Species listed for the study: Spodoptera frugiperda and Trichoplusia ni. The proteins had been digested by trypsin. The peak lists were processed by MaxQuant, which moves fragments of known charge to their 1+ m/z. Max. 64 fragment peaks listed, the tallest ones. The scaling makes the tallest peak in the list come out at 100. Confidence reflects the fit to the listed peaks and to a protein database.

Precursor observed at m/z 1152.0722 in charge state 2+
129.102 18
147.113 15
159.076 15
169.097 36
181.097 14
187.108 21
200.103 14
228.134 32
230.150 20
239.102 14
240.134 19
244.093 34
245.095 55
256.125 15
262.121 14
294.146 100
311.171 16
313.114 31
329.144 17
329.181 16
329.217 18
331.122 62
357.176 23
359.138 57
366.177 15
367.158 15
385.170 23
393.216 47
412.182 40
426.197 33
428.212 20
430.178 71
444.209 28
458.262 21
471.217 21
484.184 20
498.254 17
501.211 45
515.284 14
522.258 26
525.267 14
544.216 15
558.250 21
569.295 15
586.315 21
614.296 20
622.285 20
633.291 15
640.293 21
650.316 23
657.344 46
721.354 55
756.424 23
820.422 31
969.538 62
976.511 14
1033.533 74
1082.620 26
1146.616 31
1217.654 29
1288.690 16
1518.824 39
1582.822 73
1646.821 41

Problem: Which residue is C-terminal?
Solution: K, that is, lysine.

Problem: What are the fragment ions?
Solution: 129.102 = y(1)-H2O, 147.113 = y(1), 169.097 = b(2)-H2O, 187.108 = b(2), 228.134 = int IGG, 230.150 = a(3), 240.134 = b(3)-H2O, 244.093 = int AGD, 294.146 = y(2), 329.144 = int AQE, 329.217 = y(3)-CH4SO, 331.122 = int SAGD, 357.176 = int QEV, 359.138 = int NPM[Oxidation], 393.216 = y(3), 412.182 = b(5)-H2O, 428.212 = int VAQE, 430.178 = int PM[Oxidation]NA, 458.262 = y(4)-CH4SO, 501.211 = int PM[Oxidation]NAA, 522.258 = y(4), 525.267 = b(6)-H2O, 586.315 = y(5)-CH4SO, 614.296 = int PM[Oxidation]NAAI, 633.291 = y(5)-NH3, 640.293 = b(7)-NH3, 650.316 = y(5), 721.354 = y(6), 756.424 = y(7)-CH4SO, 820.422 = y(7), 969.538 = y(10)-CH4SO, 976.511 = y(9), 1033.533 = y(10), 1082.620 = y(11)-CH4SO, 1146.616 = y(11), 1217.654 = y(12), 1288.690 = y(13), 1582.822 = y(16)-CH4SO, 1646.821 = y(16)

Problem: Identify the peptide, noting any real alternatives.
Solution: VSAGDLNPM[Oxidation]NAAIGGVVAQEVM[Oxidation]K (almost certain)

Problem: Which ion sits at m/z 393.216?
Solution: m/z 393.216: y(3), the last 3 residues (VMK), charge 1+.